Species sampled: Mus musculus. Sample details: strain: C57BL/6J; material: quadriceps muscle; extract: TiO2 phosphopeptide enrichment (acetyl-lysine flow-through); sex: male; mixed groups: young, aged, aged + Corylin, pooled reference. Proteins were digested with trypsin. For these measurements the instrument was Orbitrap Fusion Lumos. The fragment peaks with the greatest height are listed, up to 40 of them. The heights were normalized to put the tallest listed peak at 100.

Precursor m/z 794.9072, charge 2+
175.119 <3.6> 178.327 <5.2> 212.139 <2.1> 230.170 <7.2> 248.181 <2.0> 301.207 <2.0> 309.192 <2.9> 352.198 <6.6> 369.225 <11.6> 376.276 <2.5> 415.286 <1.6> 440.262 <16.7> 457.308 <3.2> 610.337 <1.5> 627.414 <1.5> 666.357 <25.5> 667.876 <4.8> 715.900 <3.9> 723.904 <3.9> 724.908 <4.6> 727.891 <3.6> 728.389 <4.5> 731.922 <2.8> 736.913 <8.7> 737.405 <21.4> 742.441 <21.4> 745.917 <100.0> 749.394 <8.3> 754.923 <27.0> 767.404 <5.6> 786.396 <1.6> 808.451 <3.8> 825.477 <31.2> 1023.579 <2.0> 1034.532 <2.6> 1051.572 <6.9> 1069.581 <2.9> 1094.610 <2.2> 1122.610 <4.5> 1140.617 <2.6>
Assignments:
745.917 → precursor-H3PO4^2
825.477 → b6-H3PO4
666.357 → y6
742.441 → b5
440.262 → y4
369.225 → y3
749.394 → y7-H3PO4
230.170 → intact tag
1051.572 → b8-H3PO4
352.198 → y3-NH3
1122.610 → b9-H3PO4
175.119 → y1
457.308 → b2
1034.532 → y10-H3PO4
301.207 → b1
786.396 → precursor-NH3^2
627.414 → b4
610.337 → b10-H3PO4^2
Plausible peptides:
1) (+229.16)-ARLGDT(+79.97)PEAPPR | 0.99
Modified residues: a TMT 6/10/11-plex tag on the N-terminus and phosphorylation on T6; Chemical formula: C62[13C]4H111N19[15N]O23P; Calculated mass: 1587.7973 Da; Error: +1.6 ppm; Matched intensity: 68%; Cleavages seen: 8 of 11; Protein match: EH domain-binding protein 1-like protein 1 (Ehbp1l1, Q99MS7); Location: 443-454; Protein's organism: Mus musculus; Observed mass: 1587.800 Da